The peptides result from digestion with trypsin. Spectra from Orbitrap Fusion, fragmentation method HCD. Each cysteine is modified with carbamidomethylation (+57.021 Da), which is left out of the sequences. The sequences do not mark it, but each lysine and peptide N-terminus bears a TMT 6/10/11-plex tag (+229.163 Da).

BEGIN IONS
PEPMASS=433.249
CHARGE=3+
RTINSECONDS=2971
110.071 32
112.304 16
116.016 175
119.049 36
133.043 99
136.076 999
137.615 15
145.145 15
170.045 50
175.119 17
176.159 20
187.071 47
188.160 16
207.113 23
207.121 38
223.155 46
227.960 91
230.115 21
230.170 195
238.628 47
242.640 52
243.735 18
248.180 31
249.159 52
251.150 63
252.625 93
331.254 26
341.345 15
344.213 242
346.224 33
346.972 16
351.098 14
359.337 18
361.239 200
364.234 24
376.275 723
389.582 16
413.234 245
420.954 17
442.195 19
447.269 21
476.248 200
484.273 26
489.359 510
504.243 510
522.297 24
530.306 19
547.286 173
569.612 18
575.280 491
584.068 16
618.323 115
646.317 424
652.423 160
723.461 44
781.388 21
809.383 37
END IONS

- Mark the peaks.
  {"376.275": "y1 +K", "489.359": "y2 +L", "652.423": "y3 +Y", "723.461": "y4 +A", "344.213": "b1 +N", "504.243": "b2 +C", "575.280": "b3 +A", "646.317": "b4 +A", "809.383": "b5 +Y", "476.248": "a2", "547.286": "a3", "618.323": "a4", "781.388": "a5", "133.043": "imm(C(cam))", "136.076": "imm(Y)", "230.170": "intact tag"}

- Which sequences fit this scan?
    NCAAYLK (very high)

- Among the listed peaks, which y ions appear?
  y1, y2, y3 and y4.

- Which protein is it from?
  Myosin heavy chain, non-muscle (zip, Q99323), residues 906 to 912 (not unique: other genes encoding it, 1).

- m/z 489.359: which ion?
  The ion at m/z 489.359 is y2, corresponding to the last 2 residues (LK), charge 1+.